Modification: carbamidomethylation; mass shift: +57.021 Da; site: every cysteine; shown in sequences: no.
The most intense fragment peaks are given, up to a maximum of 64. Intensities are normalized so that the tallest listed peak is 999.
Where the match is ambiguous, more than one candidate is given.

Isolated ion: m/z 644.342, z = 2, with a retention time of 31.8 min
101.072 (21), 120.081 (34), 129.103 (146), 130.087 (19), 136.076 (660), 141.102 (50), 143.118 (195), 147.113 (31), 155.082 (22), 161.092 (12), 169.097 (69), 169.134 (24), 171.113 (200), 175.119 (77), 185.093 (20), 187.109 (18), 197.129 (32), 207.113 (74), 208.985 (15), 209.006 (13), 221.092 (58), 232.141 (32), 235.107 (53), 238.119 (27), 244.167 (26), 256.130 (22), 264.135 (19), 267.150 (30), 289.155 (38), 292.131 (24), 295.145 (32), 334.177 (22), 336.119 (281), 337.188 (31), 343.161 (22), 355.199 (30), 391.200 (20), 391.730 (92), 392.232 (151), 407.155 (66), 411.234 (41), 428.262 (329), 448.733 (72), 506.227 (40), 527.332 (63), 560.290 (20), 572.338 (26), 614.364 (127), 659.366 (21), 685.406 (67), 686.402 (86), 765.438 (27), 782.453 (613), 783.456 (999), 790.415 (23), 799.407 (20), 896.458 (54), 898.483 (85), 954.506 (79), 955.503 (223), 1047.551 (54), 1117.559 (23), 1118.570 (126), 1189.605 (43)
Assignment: VAYGDPASVPVGR (high, 99%)
Modifications: none
Elemental formula: C57H90N16O18
Theoretical neutral mass: 1286.6619 Da
Matched intensity: 58%
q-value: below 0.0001
Residues the ladder does not order: V1-A2, P10-V11
Peak labels: 175.12 [y1 +R], 232.14 [y2 +G], 428.26 [y4 +PV], 527.33 [y5 +V], 614.36 [y6 +S], 685.41 [y7 +A], 782.45 [y8 +P], 391.73 [y8 2+], 954.51 [y10 +GD], 1117.56 [y11 +Y], 171.11 [b2 +VA], 334.18 [b3 +Y], 391.20 [b4 +G], 506.23 [b5 +D], 411.23 [y4-NH3], 143.12 [a2], 141.10 [internal PA-CO], 169.10 [internal PA], 169.13 [internal VP-CO], 187.11 [internal SV], 197.13 [internal VP], 207.11 [internal AY-CO], 221.09 [internal YG], 235.11 [internal AY], 238.12 [internal PAS-H2O], 256.13 [internal PAS], 292.13 [internal AYG], 336.12 [internal YGD], 355.20 [internal PASV], 407.16 [internal AYGD], 136.08 [immonium Y]

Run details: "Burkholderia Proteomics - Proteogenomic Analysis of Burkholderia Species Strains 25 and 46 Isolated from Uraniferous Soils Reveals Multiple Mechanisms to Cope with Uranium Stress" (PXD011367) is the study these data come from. The sample material stems from Burkholderia sp. H5.7(2011). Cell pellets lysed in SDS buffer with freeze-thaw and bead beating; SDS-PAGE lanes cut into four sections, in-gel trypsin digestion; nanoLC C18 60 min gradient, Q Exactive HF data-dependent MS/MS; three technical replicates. The proteins underwent trypsin digestion.